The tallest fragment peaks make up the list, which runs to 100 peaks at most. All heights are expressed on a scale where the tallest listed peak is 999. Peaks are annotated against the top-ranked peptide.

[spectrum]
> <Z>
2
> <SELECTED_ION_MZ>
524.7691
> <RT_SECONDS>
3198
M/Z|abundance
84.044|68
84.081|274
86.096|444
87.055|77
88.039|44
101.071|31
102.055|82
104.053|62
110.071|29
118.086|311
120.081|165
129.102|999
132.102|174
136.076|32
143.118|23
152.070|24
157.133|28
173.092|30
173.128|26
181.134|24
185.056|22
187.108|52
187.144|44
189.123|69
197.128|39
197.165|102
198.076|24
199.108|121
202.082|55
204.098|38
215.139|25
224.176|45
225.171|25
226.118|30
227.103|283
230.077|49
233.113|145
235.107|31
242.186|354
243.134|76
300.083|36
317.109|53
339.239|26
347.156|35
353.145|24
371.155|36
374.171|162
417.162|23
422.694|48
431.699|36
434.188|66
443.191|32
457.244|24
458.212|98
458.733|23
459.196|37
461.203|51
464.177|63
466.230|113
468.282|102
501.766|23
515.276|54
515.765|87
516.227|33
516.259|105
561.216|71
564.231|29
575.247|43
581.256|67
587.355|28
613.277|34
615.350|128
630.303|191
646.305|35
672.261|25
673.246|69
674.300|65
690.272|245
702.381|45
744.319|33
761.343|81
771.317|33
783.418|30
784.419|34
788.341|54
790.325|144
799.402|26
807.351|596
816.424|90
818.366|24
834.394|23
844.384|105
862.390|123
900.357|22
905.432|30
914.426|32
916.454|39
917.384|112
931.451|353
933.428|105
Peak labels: 84.04: imm E-H2O, 84.08: imm K-NH3, 86.10: imm L/I, 87.06: imm N, 88.04: imm D, 102.06: imm E, 118.09: y1, 120.08: imm F, 224.18: b2-H2O, 233.11: y2, 242.19: b2, 317.11: internal SND, 339.24: b3, 347.16: y3, 374.17: internal PEF, 417.16: y4-NH3, 434.19: y4, 461.20: internal PEFS, 464.18: internal FSND, 466.23: b8++, 468.28: b4, 515.77: precursor-H2O++, 516.26: precursor-NH3++, 564.23: y5-NH3, 575.25: internal PEFSN, 581.26: y5, 587.36: a5, 615.35: b5, 690.27: internal PEFSND, 702.38: b6, 790.33: y7-NH3, 799.40: b7-NH3, 807.35: y7, 816.42: b7, 914.43: b8-NH3, 931.45: b8
Peptide call: KIPEFSNDV (confidence 99%)
Error: -0.0 ppm
Bond coverage: 7 of 8
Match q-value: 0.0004
Source protein: BEN domain-containing protein 7 (BEND7, Q8N7W2)
Neutral mass: 1047.524 Da
Order not fixed by the main ion series: K1-I2
Probable co-eluting peptide: RLMNDMTAV (2+), giving 189.12: y2, 515.28: b4, 630.30: b5, 761.34: b6, 862.39: b7, 933.43: b8

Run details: Species of origin: Homo sapiens. Sample details: run type: fraction series; strain: SK-N-MC expressing HLA-A*02:01; material: cells; health: Ewing sarcoma; treatment: interferon gamma; dose: 100 IU/mL; time: 24 h; extract: HLA class I peptides (bb7.2 immunoprecipitation); fraction: 8. The peptides were not produced by a protease digestion step. Tandem mass spectra were obtained on Orbitrap Fusion by means of HCD fragmentation.